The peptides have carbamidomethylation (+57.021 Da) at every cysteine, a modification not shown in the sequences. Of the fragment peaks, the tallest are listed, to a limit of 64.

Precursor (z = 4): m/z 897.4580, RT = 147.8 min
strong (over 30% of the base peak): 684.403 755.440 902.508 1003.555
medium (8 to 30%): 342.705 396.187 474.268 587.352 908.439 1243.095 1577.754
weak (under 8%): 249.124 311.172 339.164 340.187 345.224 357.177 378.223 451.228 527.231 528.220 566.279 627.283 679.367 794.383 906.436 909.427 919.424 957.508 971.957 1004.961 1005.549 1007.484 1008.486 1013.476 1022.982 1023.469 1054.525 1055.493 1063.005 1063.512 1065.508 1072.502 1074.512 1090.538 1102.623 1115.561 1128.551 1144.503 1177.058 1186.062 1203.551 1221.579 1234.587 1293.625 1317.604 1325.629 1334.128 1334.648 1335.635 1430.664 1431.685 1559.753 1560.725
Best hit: ENIGMVFQHFNLFPHMTVLDNVTFAPIELGR
Est. probability: 98%
Alternative assignments: nothing close
Chemical formula: C165H248N42O44S2
Error: +3.6 ppm
Share of listed intensity explained: 81%
Cleavages seen: 17 of 30
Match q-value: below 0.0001
From protein: Amino acid ABC transporter ATP-binding protein (IGS65_004090, A0AAX1K593)
Measured neutral mass: 3585.803 Da
Annotation: internal TF (249.124) | b3-18 (339.164) | internal PIE (340.187) | y6^2 (342.705) | y3 (345.224) | b3 (357.177) | y7^2 (378.223) | b4-18 (396.187) | y4 (474.268) | b5-18 (527.231) | y5 (587.352) | b6-17 (627.283) | y6 (684.403) | y7 (755.440) | y8 (902.508) | b15^2 (906.436) | b8 (919.424) | b16^2 (971.957) | y9 (1003.555) | b17-18^2 (1013.476) | b18-18^2 (1063.005) | b18-18^2 13C (1063.512) | y10 (1102.623) | b19^2 (1128.551) | b20-18^2 (1177.058) | b20^2 (1186.062) | b10 (1203.551) | b21-17^2 (1234.587) | b21^2 (1243.095) | b11 (1317.604) | b23-17^2 (1334.648) | b13-18 (1559.753) | b13-17 (1560.725) | b13 (1577.754)

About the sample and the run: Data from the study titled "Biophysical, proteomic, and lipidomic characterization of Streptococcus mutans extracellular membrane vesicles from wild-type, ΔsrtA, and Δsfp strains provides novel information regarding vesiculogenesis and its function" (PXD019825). The material is from Streptococcus mutans serotype C. Sample details: material: cytoplasmic membrane; medium: Terleckyj defined medium; genotype: sfp deletion. Enzyme used for proteolysis: trypsin. For these measurements the instrument was Q Exactive HF.